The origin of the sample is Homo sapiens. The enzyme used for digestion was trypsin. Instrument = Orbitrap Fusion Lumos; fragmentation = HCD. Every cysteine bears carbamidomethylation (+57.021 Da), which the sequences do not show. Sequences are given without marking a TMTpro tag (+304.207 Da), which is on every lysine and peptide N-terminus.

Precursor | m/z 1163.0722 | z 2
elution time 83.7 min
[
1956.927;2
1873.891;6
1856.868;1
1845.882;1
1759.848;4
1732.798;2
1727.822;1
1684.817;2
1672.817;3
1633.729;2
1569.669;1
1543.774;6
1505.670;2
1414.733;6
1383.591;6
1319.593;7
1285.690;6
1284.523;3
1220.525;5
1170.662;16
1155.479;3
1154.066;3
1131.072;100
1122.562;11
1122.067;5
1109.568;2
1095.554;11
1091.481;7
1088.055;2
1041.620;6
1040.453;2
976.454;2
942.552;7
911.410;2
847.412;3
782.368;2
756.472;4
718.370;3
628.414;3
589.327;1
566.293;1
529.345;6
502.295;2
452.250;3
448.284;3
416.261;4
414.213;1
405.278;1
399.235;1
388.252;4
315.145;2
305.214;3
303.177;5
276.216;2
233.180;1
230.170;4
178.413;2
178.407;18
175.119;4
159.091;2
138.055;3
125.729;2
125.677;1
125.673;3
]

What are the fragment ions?
159.091 imm(W), 175.119 y1, 303.177 y3, 305.214 cleaved tag, 399.235 y4-NH3, 414.213 int(VWQ), 416.261 y4, 452.250 b1, 502.295 b2-CH4SO, 529.345 y5, 566.293 b2, 589.327 b3-CH4SO, 628.414 y6, 718.370 b4-CH4SO, 756.472 y7, 782.368 b4, 847.412 b5-CH4SO, 911.410 b5, 942.552 y8, 976.454 b6-CH4SO, 1040.453 b6, 1041.620 y9, 1091.481 b7-CH4SO, 1131.072 prec-CH4SO²⁺, 1154.066 prec-H2O²⁺, 1155.479 b7, 1170.662 y10, 1220.525 b8-CH4SO, 1284.523 b8, 1285.690 y11, 1319.593 b9-CH4SO, 1383.591 b9, 1414.733 y12, 1505.670 b10-CH4SO, 1543.774 y13, 1569.669 b10, 1633.729 b11-CH4SO, 1672.817 y14, 1732.798 b12-CH4SO, 1759.848 y15, 1845.882 b13-CH4SO, 1856.868 y16-NH3, 1873.891 y16

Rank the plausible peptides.
M(ox)NSEEEDEVWQVIIGAR
Certainty: 0.99

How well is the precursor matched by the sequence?
From the calculated m/z, 1163.0712, an error of +0.8 ppm follows.